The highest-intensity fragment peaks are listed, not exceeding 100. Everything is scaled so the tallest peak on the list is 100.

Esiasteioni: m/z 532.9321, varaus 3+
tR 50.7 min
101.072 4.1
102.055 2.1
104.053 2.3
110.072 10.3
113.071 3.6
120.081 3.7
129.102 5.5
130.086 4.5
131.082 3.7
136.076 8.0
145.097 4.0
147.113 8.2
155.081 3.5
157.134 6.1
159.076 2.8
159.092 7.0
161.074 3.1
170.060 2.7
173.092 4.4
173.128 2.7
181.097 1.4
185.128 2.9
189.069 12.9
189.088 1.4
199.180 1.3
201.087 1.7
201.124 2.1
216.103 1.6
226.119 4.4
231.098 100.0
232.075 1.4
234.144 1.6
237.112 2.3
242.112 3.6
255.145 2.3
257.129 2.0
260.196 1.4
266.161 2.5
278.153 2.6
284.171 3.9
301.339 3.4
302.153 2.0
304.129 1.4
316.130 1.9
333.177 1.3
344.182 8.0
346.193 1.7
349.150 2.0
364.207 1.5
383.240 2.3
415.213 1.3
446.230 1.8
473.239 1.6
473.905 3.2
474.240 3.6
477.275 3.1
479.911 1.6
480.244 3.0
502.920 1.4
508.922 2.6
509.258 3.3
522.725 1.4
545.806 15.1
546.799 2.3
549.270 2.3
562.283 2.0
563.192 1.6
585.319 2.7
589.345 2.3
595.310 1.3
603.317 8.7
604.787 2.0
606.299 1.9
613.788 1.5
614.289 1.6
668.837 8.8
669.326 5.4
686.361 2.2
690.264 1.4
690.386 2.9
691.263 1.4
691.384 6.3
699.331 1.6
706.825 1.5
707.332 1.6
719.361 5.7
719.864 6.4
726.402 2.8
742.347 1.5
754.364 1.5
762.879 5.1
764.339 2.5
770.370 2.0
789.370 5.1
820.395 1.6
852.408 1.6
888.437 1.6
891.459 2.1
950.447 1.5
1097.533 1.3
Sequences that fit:
1. LAWEAQQAHFHMK, very high
Calculated mass: 1595.7667 Da | Cleavages seen: 10 of 12 | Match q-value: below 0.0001 | Species: Mus musculus | Precursor neutral mass: 1595.774 Da | Order taken from the database: A5-Q7
Fragment ions: 147.113 [y1]; 278.153 [y2]; 415.213 [y3]; 562.283 [y4]; 699.331 [y5]; 770.370 [y6]; 1097.533 [y9]; 549.270 [y9++]; 613.788 [y10++]; 706.825 [y11++]; 742.347 [y12++]; 185.128 [b2]; 129.102 [y1-H2O]; 130.086 [y1-NH3]; 604.787 [y10-H2O++]; 157.134 [a2]; 101.072 [Imm-Q]; 102.055 [Imm-E]; 104.053 [Imm-M]; 110.072 [Imm-H]; 120.081 [Imm-F]; 159.092 [Imm-W]; 614.289 [y10++ isotope]; 707.332 [y11++ isotope]

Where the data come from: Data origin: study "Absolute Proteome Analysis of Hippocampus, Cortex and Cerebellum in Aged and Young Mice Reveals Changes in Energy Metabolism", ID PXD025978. The sample under study is from Mus musculus. Conditions of this sample: strain: C57BL/10J; extract: SDS lysate, MED FASP LysC and trypsin digest. The digestion used trypsin. Fragmentation was carried out by HCD, with Q Exactive HF as the instrument.